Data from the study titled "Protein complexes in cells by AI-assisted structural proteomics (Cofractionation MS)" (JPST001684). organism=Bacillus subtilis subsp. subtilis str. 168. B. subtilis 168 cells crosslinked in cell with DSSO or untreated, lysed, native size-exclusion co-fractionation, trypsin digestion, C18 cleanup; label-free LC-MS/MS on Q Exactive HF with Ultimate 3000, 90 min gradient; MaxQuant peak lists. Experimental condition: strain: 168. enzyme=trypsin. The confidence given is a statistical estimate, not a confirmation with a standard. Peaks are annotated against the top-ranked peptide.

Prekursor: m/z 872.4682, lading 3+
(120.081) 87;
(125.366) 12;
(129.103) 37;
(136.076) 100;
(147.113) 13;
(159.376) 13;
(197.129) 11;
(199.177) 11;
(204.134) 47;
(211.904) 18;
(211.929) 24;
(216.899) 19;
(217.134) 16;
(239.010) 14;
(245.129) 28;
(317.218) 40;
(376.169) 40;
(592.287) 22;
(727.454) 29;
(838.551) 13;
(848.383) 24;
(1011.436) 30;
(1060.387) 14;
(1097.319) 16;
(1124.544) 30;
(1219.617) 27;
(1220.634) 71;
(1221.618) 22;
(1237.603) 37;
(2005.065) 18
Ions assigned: 120.081 (Imm-F), 129.103 (y1-H2O), 136.076 (Imm-Y), 147.113 (y1), 204.134 (y2), 317.218 (y3), 848.383 (b7), 1011.436 (b8), 1124.544 (b9), 1219.617 (b10-H2O), 1237.603 (b10)
Top hit: HLDPEQQYLLFYVNQPSIIIGK [strong]
Mods: none
Elemental formula: C123H187N29O34
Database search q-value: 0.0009
Protein match: Lipoate-protein ligase LplJ (lplJ, O07608)
Protein's organism: Bacillus subtilis
Measured neutral mass: 2614.383 Da